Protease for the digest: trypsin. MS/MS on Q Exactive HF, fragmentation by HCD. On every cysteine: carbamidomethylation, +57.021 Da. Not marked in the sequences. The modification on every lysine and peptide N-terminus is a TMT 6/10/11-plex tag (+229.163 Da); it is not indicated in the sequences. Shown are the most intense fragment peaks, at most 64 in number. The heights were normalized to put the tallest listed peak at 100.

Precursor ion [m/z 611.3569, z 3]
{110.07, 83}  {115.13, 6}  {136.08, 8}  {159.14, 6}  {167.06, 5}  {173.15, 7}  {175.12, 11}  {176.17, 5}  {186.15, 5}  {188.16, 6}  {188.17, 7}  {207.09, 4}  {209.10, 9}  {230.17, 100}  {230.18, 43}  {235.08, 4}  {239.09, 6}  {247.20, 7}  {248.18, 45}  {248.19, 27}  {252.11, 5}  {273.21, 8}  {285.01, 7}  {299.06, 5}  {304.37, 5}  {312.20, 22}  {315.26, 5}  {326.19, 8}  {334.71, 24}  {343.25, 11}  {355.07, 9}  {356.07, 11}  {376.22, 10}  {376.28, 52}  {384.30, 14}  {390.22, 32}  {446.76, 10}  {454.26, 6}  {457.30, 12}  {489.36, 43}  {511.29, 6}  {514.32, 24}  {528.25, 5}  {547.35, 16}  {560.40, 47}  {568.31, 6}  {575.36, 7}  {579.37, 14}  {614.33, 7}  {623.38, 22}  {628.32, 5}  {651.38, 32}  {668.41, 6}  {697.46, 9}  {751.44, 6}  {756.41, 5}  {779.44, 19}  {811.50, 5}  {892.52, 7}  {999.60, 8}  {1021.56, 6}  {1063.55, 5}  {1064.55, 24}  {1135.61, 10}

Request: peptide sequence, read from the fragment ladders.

The precursor ion at m/z 611.3569 carries charge 3+, so its neutral mass is 1831.049 Da.

y ions: C-terminus first, starting mass water plus a proton (19.018):
y1 376.28: +357.26 = K(+229.16)
y2 489.36: +113.08 = L/I
y3 560.40: +71.04 = A
y4 697.46: +137.06 = H
y5 811.50: +114.04 = N
The whole peptide (MH+) lies 1020.56 above the last y ion, matching a gap, left open

Reading the b ions from the N-terminus, with a proton (1.007) as the start:
b1 343.25: +342.24 = L/I with the terminal +229.16
b2 457.30: +114.05 = N
b3 514.32: +57.02 = G
b4 651.38: +137.06 = H
b5 779.44: +128.06 = Q
b6 892.52: +113.08 = L/I
b7 1021.56: +129.04 = E
b8 1135.61: +114.05 = N

Peptide match LNGHQLENHALK; calc. mass 1831.047 Da. The mass differences alone cannot distinguish L from I.

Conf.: 99%
Fragment assignments:
110.07: imm(H)
209.10: HA internal
230.17: whole tag
252.11: NH internal
315.26: a1
326.19: b4++
343.25: b1
376.28: y1
390.22: b5++
446.76: b6++
457.30: b2
489.36: y2
511.29: b7++
514.32: b3
560.40: y3
568.31: b8++
623.38: a4
628.32: b9-NH3++
651.38: b4
697.46: y4
751.44: a5
779.44: b5
811.50: y5
892.52: b6
1021.56: b7
1135.61: b8